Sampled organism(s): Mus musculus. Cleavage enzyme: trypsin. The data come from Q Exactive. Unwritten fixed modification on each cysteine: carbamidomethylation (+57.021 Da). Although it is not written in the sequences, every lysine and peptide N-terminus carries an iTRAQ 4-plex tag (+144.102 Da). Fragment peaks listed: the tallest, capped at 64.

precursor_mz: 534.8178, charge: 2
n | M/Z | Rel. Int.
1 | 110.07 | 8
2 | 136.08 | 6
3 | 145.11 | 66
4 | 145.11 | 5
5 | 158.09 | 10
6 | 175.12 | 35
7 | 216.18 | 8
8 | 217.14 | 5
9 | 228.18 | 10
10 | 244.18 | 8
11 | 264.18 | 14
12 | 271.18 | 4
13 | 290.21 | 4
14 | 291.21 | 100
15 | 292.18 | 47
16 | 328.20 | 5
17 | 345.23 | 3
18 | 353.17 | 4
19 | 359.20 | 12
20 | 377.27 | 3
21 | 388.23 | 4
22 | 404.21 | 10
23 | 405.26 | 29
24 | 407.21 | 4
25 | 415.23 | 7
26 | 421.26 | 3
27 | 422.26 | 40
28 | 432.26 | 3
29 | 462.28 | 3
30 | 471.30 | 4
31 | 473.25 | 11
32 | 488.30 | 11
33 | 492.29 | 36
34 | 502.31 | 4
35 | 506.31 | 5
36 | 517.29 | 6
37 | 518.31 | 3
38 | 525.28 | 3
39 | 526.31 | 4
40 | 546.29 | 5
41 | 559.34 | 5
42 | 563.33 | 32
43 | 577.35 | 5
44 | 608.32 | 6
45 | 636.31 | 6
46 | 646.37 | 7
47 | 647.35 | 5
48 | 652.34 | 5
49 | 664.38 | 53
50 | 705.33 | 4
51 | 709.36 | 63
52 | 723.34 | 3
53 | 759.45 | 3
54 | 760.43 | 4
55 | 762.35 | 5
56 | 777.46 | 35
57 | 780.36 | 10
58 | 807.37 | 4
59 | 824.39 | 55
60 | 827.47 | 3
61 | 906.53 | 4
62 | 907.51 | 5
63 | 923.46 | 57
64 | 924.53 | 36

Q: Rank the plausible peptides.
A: FITASNK, secure, 99%

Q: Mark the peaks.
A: y1 291.21, cleaved tag 145.11, b5 664.38, b1 292.18, y3 492.29, y6 777.46, y4 563.33, b2 405.26, a1 264.18, b3-H2O 488.30, b5-H2O 646.37, y5-NH3 647.35, b4-H2O 559.34, b3 506.31, b4 577.35, y2-NH3 388.23, y6-NH3 760.43, precursor-NH3^2+ 526.31, a2 377.27, y6-H2O 759.45

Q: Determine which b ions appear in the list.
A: b1, b2, b3, b4 and b5.

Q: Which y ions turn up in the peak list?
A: y1, y3, y4 and y6.

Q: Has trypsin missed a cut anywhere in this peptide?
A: None present.